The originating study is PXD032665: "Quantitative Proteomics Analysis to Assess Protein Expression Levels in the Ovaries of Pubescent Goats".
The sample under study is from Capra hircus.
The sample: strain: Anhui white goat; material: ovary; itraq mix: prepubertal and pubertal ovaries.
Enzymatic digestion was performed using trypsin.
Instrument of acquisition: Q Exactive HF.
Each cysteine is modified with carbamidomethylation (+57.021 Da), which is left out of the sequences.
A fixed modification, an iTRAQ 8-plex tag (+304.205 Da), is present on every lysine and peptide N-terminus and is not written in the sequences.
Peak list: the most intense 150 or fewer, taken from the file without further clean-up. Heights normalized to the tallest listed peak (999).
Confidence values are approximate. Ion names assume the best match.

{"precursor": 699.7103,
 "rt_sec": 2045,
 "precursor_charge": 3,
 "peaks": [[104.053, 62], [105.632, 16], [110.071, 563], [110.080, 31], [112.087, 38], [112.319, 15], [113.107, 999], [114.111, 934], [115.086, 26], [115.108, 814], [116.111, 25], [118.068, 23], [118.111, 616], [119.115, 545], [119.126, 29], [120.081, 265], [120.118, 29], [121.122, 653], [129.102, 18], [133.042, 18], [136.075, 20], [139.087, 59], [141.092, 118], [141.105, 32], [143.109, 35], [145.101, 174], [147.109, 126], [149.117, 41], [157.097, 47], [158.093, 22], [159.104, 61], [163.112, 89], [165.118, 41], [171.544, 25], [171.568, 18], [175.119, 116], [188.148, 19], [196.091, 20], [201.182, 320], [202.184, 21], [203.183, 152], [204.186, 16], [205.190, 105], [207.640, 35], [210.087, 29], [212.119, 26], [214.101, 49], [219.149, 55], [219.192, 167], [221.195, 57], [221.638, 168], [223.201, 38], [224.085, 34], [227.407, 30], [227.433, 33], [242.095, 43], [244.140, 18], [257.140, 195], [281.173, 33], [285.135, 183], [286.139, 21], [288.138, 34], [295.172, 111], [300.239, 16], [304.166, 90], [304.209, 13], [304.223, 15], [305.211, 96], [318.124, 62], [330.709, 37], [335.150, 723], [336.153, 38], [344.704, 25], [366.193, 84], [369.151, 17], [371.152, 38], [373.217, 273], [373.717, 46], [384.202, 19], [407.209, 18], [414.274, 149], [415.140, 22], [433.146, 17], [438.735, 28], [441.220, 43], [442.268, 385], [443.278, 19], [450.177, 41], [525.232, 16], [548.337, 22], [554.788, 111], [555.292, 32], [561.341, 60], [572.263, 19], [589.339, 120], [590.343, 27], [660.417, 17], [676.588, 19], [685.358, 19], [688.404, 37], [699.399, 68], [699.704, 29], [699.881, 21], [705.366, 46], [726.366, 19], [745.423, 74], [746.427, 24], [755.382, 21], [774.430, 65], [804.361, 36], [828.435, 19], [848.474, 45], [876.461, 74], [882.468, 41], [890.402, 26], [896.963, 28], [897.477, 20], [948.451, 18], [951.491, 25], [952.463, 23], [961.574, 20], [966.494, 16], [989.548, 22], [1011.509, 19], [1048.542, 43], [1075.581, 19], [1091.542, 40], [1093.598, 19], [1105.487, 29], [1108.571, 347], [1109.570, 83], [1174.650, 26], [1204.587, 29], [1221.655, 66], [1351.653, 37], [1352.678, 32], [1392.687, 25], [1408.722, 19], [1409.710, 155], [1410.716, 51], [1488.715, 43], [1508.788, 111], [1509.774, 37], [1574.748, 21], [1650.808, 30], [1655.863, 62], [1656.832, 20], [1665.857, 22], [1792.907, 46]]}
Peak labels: imm(M) = 104.053, imm(H) = 110.071, imm(R-NH3) = 112.087, reporter = 113.107, reporter = 114.111, reporter = 115.108, reporter = 116.111, reporter = 118.111, reporter = 119.115, reporter = 120.118, reporter = 121.122, int(VG-CO) = 129.102, imm(C(cam)) = 133.042, int(VG) = 157.097, y(1)-NH3+ = 158.093, y(1)+ = 175.119, b(1)++ = 221.638, int(VGM) = 288.138, b(2)++ = 295.172, int(FVG) = 304.166, tag ion = 305.211, y(2)-NH3+ = 318.124, y(2)+ = 335.150, y(2)+ isotope = 336.153, b(3)++ = 344.704, b(4)++ = 373.217, b(4)++ isotope = 373.717, a(1)+ = 414.274, y(3)-NH3+ = 433.146, b(5)++ = 438.735, b(1)+ = 442.268, y(3)+ = 450.177, y(6)++ = 554.788, y(6)++ isotope = 555.292, a(2)+ = 561.341, b(2)+ = 589.339, b(2)+ isotope = 590.343, a(3)+ = 660.417, b(3)+ = 688.404, parent+++ = 699.704, y(9)++ = 705.366, b(4)+ = 745.423, b(4)+ isotope = 746.427, int(PEKD) = 774.430, y(11)++ = 828.435, a(5)+ = 848.474, b(5)+ = 876.461, y(4)+ = 882.468, b(6)+ = 989.548, y(5)+ = 1011.509, y(6)-NH3+ = 1091.542, y(6)+ = 1108.571, y(6)+ isotope = 1109.570, y(7)+ = 1221.655, y(8)+ = 1352.678, y(9)-NH3+ = 1392.687, y(9)+ = 1409.710, y(9)+ isotope = 1410.716, y(10)+ = 1508.788, y(11)+ = 1655.863
Rank 1: HFVGMLPEKDCR, very high, 99%
PTMs: only the fixed ones
Elemental formula: C78[13C]14H149N25[15N]2O24S2
Theoretical neutral mass: 2096.1121 Da
Precursor mass error: -1.4 ppm
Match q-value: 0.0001
Neutral mass: 2096.109 Da